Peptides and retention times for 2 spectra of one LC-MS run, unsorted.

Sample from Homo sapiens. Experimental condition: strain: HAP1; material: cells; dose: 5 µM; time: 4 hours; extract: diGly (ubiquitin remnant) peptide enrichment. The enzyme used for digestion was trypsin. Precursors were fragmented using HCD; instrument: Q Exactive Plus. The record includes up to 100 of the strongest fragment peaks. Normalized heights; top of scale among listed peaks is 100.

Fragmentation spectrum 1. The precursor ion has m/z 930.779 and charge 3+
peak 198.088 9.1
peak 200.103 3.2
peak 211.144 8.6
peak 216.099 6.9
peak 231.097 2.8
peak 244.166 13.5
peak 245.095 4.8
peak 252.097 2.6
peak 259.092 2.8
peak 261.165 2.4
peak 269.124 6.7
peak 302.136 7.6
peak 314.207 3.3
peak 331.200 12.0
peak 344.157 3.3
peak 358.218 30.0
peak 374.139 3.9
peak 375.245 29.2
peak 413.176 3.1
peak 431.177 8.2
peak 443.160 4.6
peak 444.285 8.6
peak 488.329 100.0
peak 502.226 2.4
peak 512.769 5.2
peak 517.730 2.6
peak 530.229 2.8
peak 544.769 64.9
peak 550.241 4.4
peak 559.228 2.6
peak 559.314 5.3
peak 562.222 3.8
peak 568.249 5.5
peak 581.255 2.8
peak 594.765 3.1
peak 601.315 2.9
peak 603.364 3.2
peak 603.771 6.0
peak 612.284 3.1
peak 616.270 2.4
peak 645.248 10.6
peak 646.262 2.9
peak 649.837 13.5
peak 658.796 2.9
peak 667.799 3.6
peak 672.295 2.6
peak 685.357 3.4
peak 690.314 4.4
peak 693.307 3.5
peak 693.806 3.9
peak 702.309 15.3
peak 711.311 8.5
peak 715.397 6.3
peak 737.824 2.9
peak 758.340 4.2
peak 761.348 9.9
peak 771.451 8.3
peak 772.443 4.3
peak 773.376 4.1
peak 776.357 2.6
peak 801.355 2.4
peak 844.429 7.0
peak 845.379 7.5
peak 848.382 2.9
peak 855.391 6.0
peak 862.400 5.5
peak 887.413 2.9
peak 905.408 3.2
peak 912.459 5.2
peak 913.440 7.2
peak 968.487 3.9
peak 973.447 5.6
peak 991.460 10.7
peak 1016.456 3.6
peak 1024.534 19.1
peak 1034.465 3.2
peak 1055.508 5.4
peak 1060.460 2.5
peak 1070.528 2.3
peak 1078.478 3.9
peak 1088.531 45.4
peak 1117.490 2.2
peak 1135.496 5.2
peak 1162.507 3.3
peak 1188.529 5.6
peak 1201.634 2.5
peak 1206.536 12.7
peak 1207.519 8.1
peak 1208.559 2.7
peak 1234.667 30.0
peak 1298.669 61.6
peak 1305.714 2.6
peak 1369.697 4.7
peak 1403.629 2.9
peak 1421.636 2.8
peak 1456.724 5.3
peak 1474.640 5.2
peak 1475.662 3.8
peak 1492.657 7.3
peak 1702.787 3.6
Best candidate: TAEEMKATESGAQSAPLPM(ox)EGVDISPK
How sure: confident
Fragment ions:
  244.17 y2
  331.20 y3
  444.29 y4
  559.31 y5
  715.40 y7
  844.43 y8
  1088.53 y10
  544.77 y10 2+
  1201.63 y11
  601.32 y11 2+
  1298.67 y12
  649.84 y12 2+
  1369.70 y13
  685.36 y13 2+
  1456.72 y14
  302.14 b3
  431.18 b4
  562.22 b5
  690.31 b6
  761.35 b7
  862.40 b8
  991.46 b9
  1078.48 b10
  1135.50 b11
  568.25 b11 2+
  1206.54 b12
  603.77 b12 2+
  667.80 b13 2+
  1421.64 b14
  711.31 b14 2+
  1492.66 b15
  1702.79 b17
  1024.53 y10-CH4SO
  1070.53 y10-H2O
  512.77 y10-CH4SO 2+
  1234.67 y12-CH4SO
  1305.71 y13-CH4SO
  672.30 b6-H2O
  845.38 b8-NH3
  973.45 b9-H2O
  1060.46 b10-H2O
  1117.49 b11-H2O
  1188.53 b12-H2O
  594.77 b12-H2O 2+
  658.80 b13-H2O 2+
  1403.63 b14-H2O
  702.31 b14-H2O 2+
  1474.64 b15-H2O
  737.82 b15-H2O 2+
  198.09 internal QS-H2O
  200.10 internal AQ
  211.14 internal PL
  216.10 internal QS
  231.10 internal TE
  245.10 internal PM(ox)
  259.09 internal EE
  344.16 internal SGAQ
  374.14 internal PM(ox)E
  530.23 internal PM(ox)EGV
Retention time: 46.7 min

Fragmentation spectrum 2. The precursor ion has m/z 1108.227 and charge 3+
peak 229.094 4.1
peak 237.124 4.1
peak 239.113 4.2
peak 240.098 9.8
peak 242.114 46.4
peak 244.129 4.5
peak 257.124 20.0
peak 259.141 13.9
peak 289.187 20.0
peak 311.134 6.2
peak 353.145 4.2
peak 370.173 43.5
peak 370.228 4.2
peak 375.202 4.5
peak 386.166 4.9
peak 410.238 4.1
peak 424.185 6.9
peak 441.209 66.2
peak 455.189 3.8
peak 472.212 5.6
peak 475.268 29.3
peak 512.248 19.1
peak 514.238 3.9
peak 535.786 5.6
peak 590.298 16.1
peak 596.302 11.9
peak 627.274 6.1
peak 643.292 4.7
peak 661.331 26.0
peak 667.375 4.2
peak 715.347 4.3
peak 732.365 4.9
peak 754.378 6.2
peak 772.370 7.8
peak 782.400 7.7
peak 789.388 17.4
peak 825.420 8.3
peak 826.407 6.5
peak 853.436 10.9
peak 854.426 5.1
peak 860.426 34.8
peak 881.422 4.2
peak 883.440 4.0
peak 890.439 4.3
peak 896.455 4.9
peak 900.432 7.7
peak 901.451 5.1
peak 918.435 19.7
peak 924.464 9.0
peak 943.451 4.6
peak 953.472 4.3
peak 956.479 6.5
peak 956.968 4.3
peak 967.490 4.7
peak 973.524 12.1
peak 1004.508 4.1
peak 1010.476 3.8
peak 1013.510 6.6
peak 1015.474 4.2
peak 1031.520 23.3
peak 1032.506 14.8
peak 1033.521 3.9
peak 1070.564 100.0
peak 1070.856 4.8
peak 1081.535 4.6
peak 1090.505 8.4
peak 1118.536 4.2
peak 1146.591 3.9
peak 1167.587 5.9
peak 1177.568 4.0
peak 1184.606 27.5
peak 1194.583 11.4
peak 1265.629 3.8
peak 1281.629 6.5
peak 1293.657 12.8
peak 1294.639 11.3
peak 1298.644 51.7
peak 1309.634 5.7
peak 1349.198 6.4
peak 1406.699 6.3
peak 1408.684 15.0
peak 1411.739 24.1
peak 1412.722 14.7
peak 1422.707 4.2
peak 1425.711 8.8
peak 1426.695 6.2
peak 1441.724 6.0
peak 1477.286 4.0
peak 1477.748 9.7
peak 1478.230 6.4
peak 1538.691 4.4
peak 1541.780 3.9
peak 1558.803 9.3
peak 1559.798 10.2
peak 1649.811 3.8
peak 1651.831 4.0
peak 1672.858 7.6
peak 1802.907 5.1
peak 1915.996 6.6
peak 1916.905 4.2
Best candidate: (ac)-AQQAADKYLYVDK(gg)NFINNPLAQADWAAK
How sure: confident
Fragment ions:
  289.19 y3
  475.27 y4
  590.30 y5
  661.33 y6
  789.39 y7
  860.43 y8
  973.52 y9
  1070.56 y10
  535.79 y10 2+
  1184.61 y11
  1298.64 y12
  1411.74 y13
  1558.80 y14
  1672.86 y15
  1441.72 y24 2+
  242.11 b2
  370.17 b3
  441.21 b4
  512.25 b5
  627.27 b6
  918.44 b8
  1031.52 b9
  1194.58 b10
  1293.66 b11
  1408.68 b12
  956.48 b15 2+
  772.37 y7-NH3
  1167.59 y11-NH3
  1281.63 y12-NH3
  1541.78 y14-NH3
  353.15 b3-NH3
  424.19 b4-NH3
  900.43 b8-H2O
  1013.51 b9-H2O
  1177.57 b10-NH3
  1004.51 b16-NH3 2+
  1118.54 b18-NH3 2+
  890.44 a8
  229.09 internal NN
  244.13 internal DK
  257.12 internal QQ
  375.20 internal NFI
  386.17 internal QAAD
  410.24 internal PLAQ
  472.21 internal DK(gg)N
  596.30 internal PLAQAD
  1559.80 y14 isotope
Retention time: 74.5 min